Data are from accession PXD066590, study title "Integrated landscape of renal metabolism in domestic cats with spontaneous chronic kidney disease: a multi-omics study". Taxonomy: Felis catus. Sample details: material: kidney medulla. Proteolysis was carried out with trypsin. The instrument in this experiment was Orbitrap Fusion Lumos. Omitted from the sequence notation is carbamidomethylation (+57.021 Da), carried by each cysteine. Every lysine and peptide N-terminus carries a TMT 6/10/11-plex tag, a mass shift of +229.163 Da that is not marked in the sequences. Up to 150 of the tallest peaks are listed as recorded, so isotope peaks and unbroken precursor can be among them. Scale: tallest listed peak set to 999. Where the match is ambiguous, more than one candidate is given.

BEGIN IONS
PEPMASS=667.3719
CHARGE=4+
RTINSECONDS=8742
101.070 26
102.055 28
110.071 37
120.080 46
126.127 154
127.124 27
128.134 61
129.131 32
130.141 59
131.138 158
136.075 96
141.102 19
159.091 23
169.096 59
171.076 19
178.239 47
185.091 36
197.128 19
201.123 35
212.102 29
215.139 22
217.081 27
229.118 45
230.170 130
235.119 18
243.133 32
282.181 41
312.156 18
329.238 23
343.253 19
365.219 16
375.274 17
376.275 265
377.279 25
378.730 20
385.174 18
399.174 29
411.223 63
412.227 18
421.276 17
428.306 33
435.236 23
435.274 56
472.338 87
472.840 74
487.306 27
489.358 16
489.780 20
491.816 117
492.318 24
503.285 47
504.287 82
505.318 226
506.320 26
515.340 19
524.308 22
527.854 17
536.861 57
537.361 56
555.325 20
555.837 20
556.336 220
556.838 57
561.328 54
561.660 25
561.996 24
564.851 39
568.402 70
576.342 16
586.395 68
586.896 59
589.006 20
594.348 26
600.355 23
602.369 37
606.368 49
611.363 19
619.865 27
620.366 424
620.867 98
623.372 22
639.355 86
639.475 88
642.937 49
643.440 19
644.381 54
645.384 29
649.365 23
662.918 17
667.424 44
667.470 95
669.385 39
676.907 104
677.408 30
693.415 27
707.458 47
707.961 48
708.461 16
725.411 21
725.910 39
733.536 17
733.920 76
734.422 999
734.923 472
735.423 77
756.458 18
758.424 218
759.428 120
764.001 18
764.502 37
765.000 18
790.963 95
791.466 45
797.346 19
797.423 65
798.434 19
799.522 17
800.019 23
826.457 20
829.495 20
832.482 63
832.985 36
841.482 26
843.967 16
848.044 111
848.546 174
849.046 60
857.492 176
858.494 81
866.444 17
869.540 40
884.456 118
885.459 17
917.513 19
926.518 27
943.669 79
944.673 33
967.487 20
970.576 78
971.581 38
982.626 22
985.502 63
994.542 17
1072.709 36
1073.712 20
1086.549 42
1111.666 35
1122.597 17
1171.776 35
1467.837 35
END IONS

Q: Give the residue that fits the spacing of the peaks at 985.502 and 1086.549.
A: The separation is 101.047, consistent with threonine (T) at residue mass 101.048.

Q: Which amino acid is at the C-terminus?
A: It is lysine (K).

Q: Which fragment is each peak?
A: 734.422: b10^2 | 734.923: b10^2+i | 620.366: b8^2 | 376.275: y1 | 505.318: y2 | 556.336: b7^2 | 131.138: reporter | 126.127: reporter | 230.170: whole tag | 884.456: y5 | 491.816: b6^2 | 676.907: b9^2 | 620.867: b8^2+i | 136.075: immonium Y | 790.963: b11^2 | 735.423: b10^2+2i | 797.423: y4 | 832.482: b12-18^2 | 985.502: y6 | 128.134: reporter | 130.141: reporter | 556.838: b7^2+i | 435.274: b5^2 | 229.118: int. LD | 791.466: b11^2+i | 1086.549: y7 | 869.540: b5 | 725.910: b10-17^2 | 832.985: b12-18^2+i | 1111.666: b7 | 1467.837: b10 | 201.123: int. LD-28 | 129.131: reporter | 243.133: int. EI | 677.408: b9^2+i | 102.055: immonium E | 127.124: reporter | 487.306: y2-18 | 217.081: int. SE | 926.518: b14-18^2 | 506.320: y2+i | 101.070: immonium Q | 841.482: b12^2 | 377.279: y1+i | 492.318: b6^2+i | 982.626: b6 | 215.139: int. IT | 725.411: b10-18^2 | 378.730: b4^2 | 967.487: y6-18 | 611.363: b8-18^2 | 197.128: int. IT-18 | 756.458: b4 | 885.459: y5+i | 866.444: y5-18

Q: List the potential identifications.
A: RIQEIIEQLDITTSEYEK
Conf.: almost certain, 99%

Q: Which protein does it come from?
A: 60 kDa heat shock protein, mitochondrial (A0ABI7YC12), residues 360 to 377.

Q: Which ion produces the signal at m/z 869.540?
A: The ion b5 gives the peak at m/z 869.540; it corresponds to the first 5 residues (RIQEI), charge 1+.

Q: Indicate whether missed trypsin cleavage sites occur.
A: 1 missed, following R1.

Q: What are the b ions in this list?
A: b4, b5, b6, b7, b8, b9, b10, b11 and b12.